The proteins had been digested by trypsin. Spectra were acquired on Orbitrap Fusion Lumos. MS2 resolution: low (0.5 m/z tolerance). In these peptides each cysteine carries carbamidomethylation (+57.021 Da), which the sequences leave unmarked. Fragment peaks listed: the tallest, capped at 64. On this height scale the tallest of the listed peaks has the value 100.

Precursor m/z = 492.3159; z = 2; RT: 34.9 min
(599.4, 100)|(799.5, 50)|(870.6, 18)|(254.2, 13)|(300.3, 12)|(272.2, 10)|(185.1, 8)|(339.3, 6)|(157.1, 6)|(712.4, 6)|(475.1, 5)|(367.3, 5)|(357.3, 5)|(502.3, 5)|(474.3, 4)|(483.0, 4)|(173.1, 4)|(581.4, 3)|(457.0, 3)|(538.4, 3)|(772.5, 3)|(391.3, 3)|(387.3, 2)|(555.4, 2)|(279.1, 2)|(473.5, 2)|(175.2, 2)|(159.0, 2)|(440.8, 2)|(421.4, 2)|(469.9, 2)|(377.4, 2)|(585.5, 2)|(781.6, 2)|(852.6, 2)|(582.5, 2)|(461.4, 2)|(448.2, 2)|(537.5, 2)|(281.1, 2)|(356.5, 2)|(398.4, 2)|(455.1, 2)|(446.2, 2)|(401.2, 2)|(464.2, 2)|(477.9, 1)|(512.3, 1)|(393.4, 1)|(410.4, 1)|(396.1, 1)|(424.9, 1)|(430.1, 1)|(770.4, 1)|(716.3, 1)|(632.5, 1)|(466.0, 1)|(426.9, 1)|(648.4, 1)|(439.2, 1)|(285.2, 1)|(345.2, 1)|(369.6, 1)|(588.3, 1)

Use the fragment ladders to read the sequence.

From precursor m/z 492.3159 and charge 2+, the neutral mass comes to 982.617 Da.

y series, C-terminal end first, starting from the mass of water plus a proton (19.018):
y1 175.2: +156.2 = R
y? 502.3: +327.1 = an unresolved gap
y? 599.4: +97.1 = P
y? 712.4: +113.0 = L/I
y? 799.5: +87.1 = S
y? 870.6: +71.1 = A
From the final y ion to the whole peptide (MH+): 113.0 = L/I

b series | from N-terminus | start H+ (1.007):
b2 185.1: +184.1 = possibly A + L/I, or P + S (order not shown)
b3 272.2: +87.1 = S

So far the sequence reads LASLP[gap 327.1]R, with masses in place of the unread parts. I and L are not distinguished.

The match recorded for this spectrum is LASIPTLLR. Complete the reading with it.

- TLL: calculated 327.216, observed 327.1
Whole peptide: calculated 982.618 Da, measured 982.617.

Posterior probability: 99%
Annotation: 175.2 y1, 185.1 b2, 254.2 b3-H2O, 272.2 b3, 300.3 y5 2+, 367.3 b4-H2O, 502.3 y4, 555.4 a6, 581.4 y5-H2O, 599.4 y5, 712.4 y6, 799.5 y7, 870.6 y8